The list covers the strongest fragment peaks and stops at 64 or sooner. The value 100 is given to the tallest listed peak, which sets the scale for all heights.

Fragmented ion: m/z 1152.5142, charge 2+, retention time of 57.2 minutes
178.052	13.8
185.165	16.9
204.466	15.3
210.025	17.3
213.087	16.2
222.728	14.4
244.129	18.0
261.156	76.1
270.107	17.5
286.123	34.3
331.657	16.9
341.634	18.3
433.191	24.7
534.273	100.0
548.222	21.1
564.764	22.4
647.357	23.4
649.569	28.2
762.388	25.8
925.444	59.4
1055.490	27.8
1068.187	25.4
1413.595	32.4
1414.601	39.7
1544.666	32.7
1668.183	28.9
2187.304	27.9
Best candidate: VLDPGMFMDNC(+57.02)VYDIC(+57.02)INK (highly likely)
Mods: carbamidomethylation on C11 and carbamidomethylation on C16 | Matched intensity: 65% | Bonds covered: 7 of 18 | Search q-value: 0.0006 | Residues whose order the peaks leave open: V1-F7, D9-V12, C16-I17, N18-K19
Explained peaks: a2+ 185.165, int(DP) 213.087, y2-NH3+ 244.129, y2+ 261.156, int(DPG) 270.107, int(PGM) 286.123, int(PGMF) 433.191, y4+ 534.273, y5+ 647.357, y6+ 762.388, y7+ 925.444, y11+ 1413.595, y11+ iso1 1414.601, y12+ 1544.666

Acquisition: The biological material was derived from Salmo salar. Recorded for this sample: material: skin mucus; time: 7 weeks of feeding. Digestion was done with trypsin. Measured on Q Exactive (HCD).